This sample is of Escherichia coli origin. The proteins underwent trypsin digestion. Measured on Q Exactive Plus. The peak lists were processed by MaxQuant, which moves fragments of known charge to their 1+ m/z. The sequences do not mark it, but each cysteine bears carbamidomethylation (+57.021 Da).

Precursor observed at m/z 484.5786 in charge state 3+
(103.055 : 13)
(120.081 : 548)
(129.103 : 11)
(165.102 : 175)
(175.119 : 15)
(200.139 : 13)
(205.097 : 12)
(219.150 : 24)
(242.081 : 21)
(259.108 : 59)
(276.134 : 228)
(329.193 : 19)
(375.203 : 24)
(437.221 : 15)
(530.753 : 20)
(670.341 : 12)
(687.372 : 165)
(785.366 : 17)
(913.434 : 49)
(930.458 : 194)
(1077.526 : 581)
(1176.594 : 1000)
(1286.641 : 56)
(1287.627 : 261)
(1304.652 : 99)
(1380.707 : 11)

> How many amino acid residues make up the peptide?
Its length is 13 residues.

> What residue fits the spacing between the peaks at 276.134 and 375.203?
A gap of 99.069 fits valine (V), residue mass 99.068.

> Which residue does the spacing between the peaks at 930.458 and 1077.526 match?
For a gap of 147.068, the match is phenylalanine (F), with residue mass 147.068.

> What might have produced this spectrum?
1. FQVFGADAMRGPR: near certain, 99%

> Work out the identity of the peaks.
175.119 -> y1, 329.193 -> y3, 165.102 -> y3²⁺, 687.372 -> y6, 437.221 -> y8²⁺, 930.458 -> y9, 1077.526 -> y10, 1176.594 -> y11, 1304.652 -> y12, 276.134 -> b2, 375.203 -> b3, 670.341 -> y6-NH3, 785.366 -> y7-NH3, 913.434 -> y9-NH3, 530.753 -> y10-NH3²⁺, 1286.641 -> y12-H2O, 1287.627 -> y12-NH3, 259.108 -> b2-NH3, 205.097 -> internal FG, 120.081 -> Imm-F

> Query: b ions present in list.
b2 and b3.

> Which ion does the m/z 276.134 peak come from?
It is b2 at m/z 276.134: the first 2 residues (FQ), charge 1+.